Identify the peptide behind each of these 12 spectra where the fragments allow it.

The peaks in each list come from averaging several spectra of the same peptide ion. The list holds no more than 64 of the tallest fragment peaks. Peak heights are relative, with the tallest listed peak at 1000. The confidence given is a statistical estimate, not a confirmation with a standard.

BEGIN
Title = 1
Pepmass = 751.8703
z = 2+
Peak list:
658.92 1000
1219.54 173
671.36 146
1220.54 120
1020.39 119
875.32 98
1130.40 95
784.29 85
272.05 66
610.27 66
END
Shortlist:
- SVPAESGSVDVEQAK: toss-up, 60%
Ion assignments: y13++ (658.92); y6-H2O (671.36); y8 (875.32); y11-H2O (1130.40); y12 (1219.54); y12 iso1 (1220.54)

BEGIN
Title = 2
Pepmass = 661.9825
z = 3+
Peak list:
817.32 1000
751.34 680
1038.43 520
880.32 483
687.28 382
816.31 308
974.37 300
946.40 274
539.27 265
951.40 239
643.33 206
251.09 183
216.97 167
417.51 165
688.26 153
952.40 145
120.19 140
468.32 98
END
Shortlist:
- RPALTDYQ[Deamidated]SAESEQLM[Oxidation]K: very likely, 90%
Ion assignments: b5 (539.27); y6 (751.34); b7 (817.32); y7 (880.32); b8 (946.40); y8 (951.40); y8 iso1 (952.40); y9 (1038.43)

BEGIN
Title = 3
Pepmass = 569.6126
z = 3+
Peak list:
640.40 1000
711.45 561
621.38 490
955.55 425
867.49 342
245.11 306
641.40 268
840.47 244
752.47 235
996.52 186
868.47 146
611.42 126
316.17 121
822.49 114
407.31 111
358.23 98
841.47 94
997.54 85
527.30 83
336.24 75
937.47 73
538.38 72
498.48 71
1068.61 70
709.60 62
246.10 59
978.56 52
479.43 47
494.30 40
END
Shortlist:
- THGETILDEAASFTSK: very likely, 90%
Ion assignments: b4-H2O (407.31); a6 (611.42); b6-H2O (621.38); y6 (640.40); y6 iso1 (641.40); y7 (711.45); b7 (752.47); y8-H2O (822.49); y8 (840.47); y8 iso1 (841.47); b8 (867.49); b8 iso1 (868.47); y9-H2O (937.47); y9 (955.55); b9-H2O (978.56); b9 (996.52); b9 iso1 (997.54); y10 (1068.61)

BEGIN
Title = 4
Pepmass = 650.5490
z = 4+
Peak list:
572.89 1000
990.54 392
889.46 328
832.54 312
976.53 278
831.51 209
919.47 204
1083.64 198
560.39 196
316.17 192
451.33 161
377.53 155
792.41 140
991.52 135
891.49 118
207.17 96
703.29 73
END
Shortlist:
- RGGSQQASFAIGFNSDSPHFNSC[Carbamidomethyl]K: toss-up, 60%
Ion assignments: b9-H2O++ (451.33); b14-NH3++ (703.29); y6 (792.41); y7 (889.46); a9 (891.49); b9 (919.47); y8 (976.53); b10 (990.54); b10 iso1 (991.52)

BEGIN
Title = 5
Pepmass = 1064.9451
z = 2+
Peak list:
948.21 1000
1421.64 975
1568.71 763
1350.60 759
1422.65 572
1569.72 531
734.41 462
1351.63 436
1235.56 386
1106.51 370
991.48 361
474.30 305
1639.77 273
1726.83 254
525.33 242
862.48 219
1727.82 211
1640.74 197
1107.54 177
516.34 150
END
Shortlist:
- SFPASAFADEDEQAEEEEK: near certain, 99%
Ion assignments: y4-H2O (516.34); y6 (734.41); y7 (862.48); y17++ (948.21); y8 (991.48); y9 (1106.51); y9 iso1 (1107.54); y10 (1235.56); y11 (1350.60); y11 iso1 (1351.63); y12 (1421.64); y12 iso1 (1422.65); y13 (1568.71); y13 iso1 (1569.72); y14 (1639.77); y14 iso1 (1640.74); y15 (1726.83); y15 iso1 (1727.82)

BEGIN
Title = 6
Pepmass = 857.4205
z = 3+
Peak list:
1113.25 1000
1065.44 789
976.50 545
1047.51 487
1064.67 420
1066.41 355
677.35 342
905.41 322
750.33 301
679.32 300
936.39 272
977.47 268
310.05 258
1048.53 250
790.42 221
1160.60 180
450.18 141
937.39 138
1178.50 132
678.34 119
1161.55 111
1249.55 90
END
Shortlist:
- [Acetyl]-SSEPPPASSAAAGEELAADLSAATLSK: very likely, 90%
Ion assignments: y7 (677.35); y7 iso1 (678.34); y8 (790.42); y9 (905.41); b10-NH3 (936.39); b10-NH3 iso1 (937.39); y10 (976.50); y10 iso1 (977.47); y11 (1047.51); y11 iso1 (1048.53); y23++ (1064.67); y24++ (1113.25); y12 (1160.60); y12 iso1 (1161.55)

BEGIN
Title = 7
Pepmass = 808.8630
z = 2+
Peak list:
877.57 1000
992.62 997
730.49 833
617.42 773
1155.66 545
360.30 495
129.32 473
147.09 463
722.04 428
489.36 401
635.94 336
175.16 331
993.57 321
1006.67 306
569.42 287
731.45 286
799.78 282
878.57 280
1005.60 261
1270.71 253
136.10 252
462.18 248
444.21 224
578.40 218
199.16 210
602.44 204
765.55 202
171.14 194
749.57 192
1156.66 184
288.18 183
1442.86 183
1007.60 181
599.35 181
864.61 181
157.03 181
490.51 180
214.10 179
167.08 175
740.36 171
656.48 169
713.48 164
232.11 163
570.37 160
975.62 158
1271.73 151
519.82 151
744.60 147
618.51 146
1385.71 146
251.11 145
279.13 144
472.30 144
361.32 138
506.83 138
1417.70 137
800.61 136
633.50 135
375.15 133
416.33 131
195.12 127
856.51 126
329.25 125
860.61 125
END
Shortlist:
- SSGDDYDFLQEGRK: near certain, 99%
Ion assignments: y1-H2O (129.32); Y immonium (136.10); a2 or y1 (147.09); b2 (175.16); b3-H2O (214.10); b3 (232.11); b4-H2O (329.25); y3 (360.30); y3 iso1 (361.32); b5-H2O (444.21); b5 (462.18); y4-NH3 (472.30); y4 (489.36); y4 iso1 (490.51); y9++ (578.40); y5-H2O (599.35); y5 (617.42); y5 iso1 (618.51); y10++ (635.94); y6-NH3 (713.48); y12++ (722.04); y6 (730.49); y6 iso1 (731.45); b7 (740.36); y13++ (765.55); parent-H2O++ (799.78); y7 (877.57); y7 iso1 (878.57); y8 (992.62); y8 iso1 (993.57); y9 (1155.66); y9 iso1 (1156.66); y10 (1270.71); y10 iso1 (1271.73); y11 (1385.71); y12 (1442.86)

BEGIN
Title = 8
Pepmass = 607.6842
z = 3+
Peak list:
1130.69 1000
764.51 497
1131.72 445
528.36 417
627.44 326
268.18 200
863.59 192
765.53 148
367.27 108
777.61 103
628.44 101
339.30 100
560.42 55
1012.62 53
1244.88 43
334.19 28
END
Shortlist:
- TLSYLLPGLVHVGAQPR: very likely, 90%
Ion assignments: y5 (528.36); b5-H2O (560.42); y6 (627.44); y6 iso1 (628.44); y7 (764.51); y7 iso1 (765.53); y8 (863.59); y11 (1130.69); y11 iso1 (1131.72)

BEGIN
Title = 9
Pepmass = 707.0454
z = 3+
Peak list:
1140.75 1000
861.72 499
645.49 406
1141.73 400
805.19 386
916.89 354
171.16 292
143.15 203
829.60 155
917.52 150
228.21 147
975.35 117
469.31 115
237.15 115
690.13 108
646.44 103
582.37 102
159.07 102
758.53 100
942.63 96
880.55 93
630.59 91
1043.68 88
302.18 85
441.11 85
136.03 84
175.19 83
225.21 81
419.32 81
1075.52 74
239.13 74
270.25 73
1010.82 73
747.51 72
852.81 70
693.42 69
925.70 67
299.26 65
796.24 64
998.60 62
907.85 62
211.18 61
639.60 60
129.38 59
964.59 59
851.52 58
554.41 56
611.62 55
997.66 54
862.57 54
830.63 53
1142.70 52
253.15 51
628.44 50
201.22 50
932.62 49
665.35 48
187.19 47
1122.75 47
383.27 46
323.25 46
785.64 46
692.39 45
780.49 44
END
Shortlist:
- VAVQLN[Deamidated]DTHPTLAIPELMR: near certain, 98%
Ion assignments: a2 (143.15); b2 (171.16); y1 (175.19); b3 (270.25); y5++ (323.25); y3 (419.32); y5-NH3 (628.44); y11-H2O++ (630.59); y11++ (639.60); y5 (645.49); y5 iso1 (646.44); y12++ (690.13); y13++ (747.51); y6 (758.53); y14++ (805.19); y7 (829.60); y7 iso1 (830.63); y15++ (861.72); y8 (942.63); y17++ (975.35); y18++ (1010.82); y9 (1043.68); y10-H2O (1122.75); y10 (1140.75); y10 iso1 (1141.73)

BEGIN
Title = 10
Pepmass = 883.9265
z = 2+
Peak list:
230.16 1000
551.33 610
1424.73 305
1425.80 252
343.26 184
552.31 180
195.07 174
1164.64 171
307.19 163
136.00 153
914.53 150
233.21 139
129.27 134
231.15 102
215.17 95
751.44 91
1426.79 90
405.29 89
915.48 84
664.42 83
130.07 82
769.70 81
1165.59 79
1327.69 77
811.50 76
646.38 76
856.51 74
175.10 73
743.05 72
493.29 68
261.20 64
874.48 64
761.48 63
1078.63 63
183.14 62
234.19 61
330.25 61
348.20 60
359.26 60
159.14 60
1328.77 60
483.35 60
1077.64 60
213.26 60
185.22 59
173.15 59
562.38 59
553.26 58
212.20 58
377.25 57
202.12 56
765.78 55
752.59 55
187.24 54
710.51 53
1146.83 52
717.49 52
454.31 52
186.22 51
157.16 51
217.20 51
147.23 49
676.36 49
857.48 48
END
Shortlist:
- TQLPYSYYSLPFC[Carbamidomethyl]K: near certain, 99%
Ion assignments: y1-H2O (129.27); Y immonium (136.00); y1 (147.23); a2 (202.12); b2-H2O (212.20); b2-NH3 (213.26); b2 (230.16); y2 (307.19); b3 (343.26); y3 (454.31); y4 (551.33); y4 iso1 (552.31); y5-H2O (646.38); y5 (664.42); y6 (751.44); y6 iso1 (752.59); y12++ (769.70); y7 (914.53); y7 iso1 (915.48); y8 (1077.64); y9 (1164.64); y9 iso1 (1165.59); y10 (1327.69); y10 iso1 (1328.77); y11 (1424.73); y11 iso1 (1425.80)

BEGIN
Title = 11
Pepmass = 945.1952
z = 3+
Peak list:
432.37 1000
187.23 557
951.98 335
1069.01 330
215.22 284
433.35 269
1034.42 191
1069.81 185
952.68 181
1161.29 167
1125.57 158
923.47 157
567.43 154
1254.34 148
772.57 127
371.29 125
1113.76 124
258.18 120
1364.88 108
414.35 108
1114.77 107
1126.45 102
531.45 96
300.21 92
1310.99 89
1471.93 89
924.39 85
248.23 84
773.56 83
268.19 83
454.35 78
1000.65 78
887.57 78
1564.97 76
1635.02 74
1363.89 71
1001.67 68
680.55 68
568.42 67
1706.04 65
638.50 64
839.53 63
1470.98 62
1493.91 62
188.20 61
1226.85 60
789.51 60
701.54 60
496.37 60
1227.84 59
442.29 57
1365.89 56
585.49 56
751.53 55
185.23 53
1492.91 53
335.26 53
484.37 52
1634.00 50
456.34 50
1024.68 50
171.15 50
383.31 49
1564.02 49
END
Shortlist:
- TILGEALAYGPALAEHIILDAGLVPSTK: near certain, 99%
Ion assignments: a2 (187.23); b2 (215.22); y2 (248.23); y3 (335.26); y4-H2O (414.35); y4 (432.37); y4 iso1 (433.35); b5-H2O (496.37); y5 (531.45); b6-H2O (567.43); b6-H2O iso1 (568.42); b6 (585.49); b7-H2O (680.55); y7 (701.54); b8-H2O (751.53); y8 (772.57); y9 (887.57); y18++ (923.47); y19++ (951.98); y10 (1000.65); y21++ (1069.01); y11 (1113.76); y11 iso1 (1114.77); y22++ (1125.57); y12 (1226.85); y12 iso1 (1227.84); y13 (1363.89); b15 (1470.98); y14 (1492.91); y14 iso1 (1493.91); y15 (1564.02)

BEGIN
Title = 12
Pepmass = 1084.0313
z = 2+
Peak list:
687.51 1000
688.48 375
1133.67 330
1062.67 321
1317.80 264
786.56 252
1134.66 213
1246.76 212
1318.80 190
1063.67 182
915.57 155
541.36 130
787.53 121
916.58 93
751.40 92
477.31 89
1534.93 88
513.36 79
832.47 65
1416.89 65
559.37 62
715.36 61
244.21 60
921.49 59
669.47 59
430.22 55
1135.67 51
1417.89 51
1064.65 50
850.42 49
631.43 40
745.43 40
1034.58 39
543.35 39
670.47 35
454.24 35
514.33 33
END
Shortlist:
- SADSSSTDVALAFEVPSGWLK: very likely, 90%
Ion assignments: b5-H2O (430.22); y6-H2O (669.47); y6 (687.51); y6 iso1 (688.48); b8 (751.40); y7 (786.56); y7 iso1 (787.53); b9-H2O (832.47); b9 (850.42); y8 (915.57); y8 iso1 (916.58); b10 (921.49); b11 (1034.58); y9 (1062.67); y9 iso1 (1063.67); y10 (1133.67); y10 iso1 (1134.66); y11 (1246.76); y12 (1317.80); y12 iso1 (1318.80); y13 (1416.89); y13 iso1 (1417.89)

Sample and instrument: The specimen is from Zea mays. These are HCD spectra. The fragment scans are low resolution (about ±0.5 m/z).